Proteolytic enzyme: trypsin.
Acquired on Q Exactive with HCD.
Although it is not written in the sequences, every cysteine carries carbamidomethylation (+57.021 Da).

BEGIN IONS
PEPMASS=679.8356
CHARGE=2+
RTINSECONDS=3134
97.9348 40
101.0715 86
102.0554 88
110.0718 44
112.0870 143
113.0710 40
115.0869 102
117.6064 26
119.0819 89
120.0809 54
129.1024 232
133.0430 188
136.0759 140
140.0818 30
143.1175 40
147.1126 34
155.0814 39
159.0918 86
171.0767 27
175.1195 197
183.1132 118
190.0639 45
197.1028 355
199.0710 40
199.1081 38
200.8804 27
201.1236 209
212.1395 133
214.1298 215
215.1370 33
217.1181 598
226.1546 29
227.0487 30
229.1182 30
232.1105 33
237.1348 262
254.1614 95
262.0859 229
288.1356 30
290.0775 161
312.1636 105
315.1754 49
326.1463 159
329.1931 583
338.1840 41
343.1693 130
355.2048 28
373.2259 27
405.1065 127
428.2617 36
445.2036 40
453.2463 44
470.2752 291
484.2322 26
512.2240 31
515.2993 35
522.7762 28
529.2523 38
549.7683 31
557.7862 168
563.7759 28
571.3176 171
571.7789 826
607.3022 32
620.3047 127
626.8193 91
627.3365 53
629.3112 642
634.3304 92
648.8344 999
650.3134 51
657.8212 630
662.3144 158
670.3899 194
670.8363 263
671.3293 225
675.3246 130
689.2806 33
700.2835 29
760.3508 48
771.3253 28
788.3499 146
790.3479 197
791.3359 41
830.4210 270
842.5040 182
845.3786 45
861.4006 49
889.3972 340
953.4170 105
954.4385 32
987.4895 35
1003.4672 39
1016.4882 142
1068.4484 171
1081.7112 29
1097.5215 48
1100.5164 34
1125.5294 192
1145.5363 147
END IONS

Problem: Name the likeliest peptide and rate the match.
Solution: GREWCVTPRPT
Match probability: 99%

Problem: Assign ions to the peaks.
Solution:
217.1181 y2
373.2259 y3
470.2752 y4
571.3176 y5
670.3899 y6
830.4210 y7
1016.4882 y8
1145.5363 y9
214.1298 b2
343.1693 b3
529.2523 b4
689.2806 b5
788.3499 b6
889.3972 b7
445.2036 b7^2
571.7789 b9^2
620.3047 b10^2
102.0554 y1-18
199.1081 y2-18
355.2048 y3-18
453.2463 y4-17
197.1028 b2-17
326.1463 b3-17
512.2240 b4-17
771.3253 b6-17
1125.5294 b9-17
315.1754 a3
760.3508 a6
861.4006 a7
670.8363 precursor-18^2
671.3293 precursor-17^2
112.0870 immonium R-17
133.0430 immonium C(cam)
159.0918 immonium W